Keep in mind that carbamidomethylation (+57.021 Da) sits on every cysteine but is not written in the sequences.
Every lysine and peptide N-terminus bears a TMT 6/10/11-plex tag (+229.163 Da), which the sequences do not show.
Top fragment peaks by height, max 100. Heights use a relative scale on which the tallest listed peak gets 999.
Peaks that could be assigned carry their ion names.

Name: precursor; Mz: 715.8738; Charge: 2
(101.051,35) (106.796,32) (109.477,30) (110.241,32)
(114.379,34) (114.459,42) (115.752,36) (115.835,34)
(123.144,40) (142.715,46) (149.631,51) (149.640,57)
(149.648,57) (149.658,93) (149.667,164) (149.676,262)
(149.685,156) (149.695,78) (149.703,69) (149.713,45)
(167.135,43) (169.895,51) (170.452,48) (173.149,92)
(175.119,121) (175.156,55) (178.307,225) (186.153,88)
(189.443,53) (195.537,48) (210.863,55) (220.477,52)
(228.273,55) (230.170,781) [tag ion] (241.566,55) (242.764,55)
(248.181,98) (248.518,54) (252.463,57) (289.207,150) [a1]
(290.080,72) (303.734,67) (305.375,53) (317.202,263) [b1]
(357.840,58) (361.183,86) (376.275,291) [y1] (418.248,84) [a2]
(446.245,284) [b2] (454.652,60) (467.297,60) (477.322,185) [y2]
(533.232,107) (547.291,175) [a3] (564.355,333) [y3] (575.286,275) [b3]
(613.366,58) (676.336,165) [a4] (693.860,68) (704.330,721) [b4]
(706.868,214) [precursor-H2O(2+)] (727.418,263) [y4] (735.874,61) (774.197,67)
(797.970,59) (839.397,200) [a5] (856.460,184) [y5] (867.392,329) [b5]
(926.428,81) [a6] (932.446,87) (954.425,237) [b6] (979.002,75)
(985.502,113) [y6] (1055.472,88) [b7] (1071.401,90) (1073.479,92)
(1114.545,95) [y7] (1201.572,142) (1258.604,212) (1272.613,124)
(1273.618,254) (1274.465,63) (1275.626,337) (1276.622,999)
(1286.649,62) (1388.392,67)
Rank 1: SEEEYSTK
How sure: 99%
Modified residues: only the fixed ones; Chemical formula: C56[13C]8H101N11[15N]2O23; Theoretical neutral mass: 1429.7342 Da; Error: -0.8 ppm; Share of listed intensity explained: 47%; Backbone bonds with an ion: 7 of 7; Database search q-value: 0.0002; Protein match: Isoform 2 of Tropomyosin beta chain (Tpm2, P58774-2); Location: 210-217; Protein's organism: Mus musculus; Neutral mass: 1429.733 Da; Cleavage: one end was not made by the enzyme

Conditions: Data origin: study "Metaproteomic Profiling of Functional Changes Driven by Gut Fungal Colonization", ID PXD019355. Source species: Mus musculus. Recorded for this sample: material: jejunal tissue. Digestion enzyme: trypsin. Fragmentation: HCD; instrument: Orbitrap Fusion Lumos.